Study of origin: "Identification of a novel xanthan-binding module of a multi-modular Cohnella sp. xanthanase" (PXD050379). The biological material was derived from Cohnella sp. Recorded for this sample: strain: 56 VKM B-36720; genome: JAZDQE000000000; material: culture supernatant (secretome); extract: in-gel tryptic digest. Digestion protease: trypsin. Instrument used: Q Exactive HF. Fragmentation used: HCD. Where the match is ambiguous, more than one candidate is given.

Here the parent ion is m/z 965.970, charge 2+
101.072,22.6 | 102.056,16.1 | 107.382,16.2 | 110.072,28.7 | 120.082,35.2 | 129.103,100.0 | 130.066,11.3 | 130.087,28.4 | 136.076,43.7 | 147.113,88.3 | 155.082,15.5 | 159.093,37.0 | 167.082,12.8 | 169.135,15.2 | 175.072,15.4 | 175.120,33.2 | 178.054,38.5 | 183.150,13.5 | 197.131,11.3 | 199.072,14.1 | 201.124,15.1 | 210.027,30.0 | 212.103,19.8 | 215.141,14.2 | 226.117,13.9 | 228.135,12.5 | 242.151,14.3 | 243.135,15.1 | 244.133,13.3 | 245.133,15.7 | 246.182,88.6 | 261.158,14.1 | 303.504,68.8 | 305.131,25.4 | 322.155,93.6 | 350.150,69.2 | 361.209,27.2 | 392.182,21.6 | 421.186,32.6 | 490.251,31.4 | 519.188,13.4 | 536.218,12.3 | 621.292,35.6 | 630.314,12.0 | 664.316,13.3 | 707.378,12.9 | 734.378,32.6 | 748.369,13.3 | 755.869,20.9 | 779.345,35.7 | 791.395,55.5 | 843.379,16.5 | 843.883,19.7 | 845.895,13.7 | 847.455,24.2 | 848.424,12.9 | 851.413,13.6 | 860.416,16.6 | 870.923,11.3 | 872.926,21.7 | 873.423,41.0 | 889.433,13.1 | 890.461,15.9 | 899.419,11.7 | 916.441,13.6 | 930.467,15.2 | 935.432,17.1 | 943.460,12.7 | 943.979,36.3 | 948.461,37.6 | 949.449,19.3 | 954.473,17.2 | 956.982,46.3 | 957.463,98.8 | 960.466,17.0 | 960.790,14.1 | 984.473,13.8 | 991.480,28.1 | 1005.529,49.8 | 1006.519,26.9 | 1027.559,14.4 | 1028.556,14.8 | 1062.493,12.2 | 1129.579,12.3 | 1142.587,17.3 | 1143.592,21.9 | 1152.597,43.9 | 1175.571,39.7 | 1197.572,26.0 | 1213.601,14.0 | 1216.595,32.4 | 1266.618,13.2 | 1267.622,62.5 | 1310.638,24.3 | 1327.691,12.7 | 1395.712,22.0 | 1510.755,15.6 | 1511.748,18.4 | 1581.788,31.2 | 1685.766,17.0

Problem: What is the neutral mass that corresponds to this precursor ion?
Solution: Subtract 1.00728 from the m/z and multiply the result by 2: 1929.925 Da.

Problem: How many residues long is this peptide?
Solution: 16 residues.

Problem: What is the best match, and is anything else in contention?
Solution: WYADKDFGTLLMEDVK (prob. 99%)

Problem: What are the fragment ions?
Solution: 102.06 imm. E | 120.08 imm. F | 129.10 y1-H2O | 130.09 y1-NH3 | 136.08 imm. Y | 147.11 y1 | 159.09 imm. W | 197.13 int(TL-H2O) | 215.14 int(TL) | 245.13 int(LM) | 246.18 y2 | 322.16 a2 | 350.15 b2 | 361.21 y3 | 421.19 b3 | 490.25 y4 | 536.22 b4 | 621.29 y5 | 664.32 b5 | 734.38 y6 | 755.87 y13++ | 779.35 b6 | 791.40 y14++ | 843.38 b14++ | 843.88 b14++ M+1 | 847.46 y7 | 872.93 y15++ | 873.42 y15++ M+1 | 957.46 p-NH3++ | 1005.53 y9 | 1152.60 y10 | 1197.57 b10 | 1267.62 y11 | 1310.64 b11 | 1395.71 y12 | 1510.76 y13 | 1511.75 y13 M+1 | 1581.79 y14 | 1685.77 b14

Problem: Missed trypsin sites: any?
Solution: The enzyme failed to cut after K5, giving a count of 1.

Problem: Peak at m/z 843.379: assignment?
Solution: m/z 843.379: b14++, the first 14 residues (WYADKDFGTLLMED), charge 2+.

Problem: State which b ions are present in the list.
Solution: b2, b3, b4, b5, b6, b10, b11 and b14.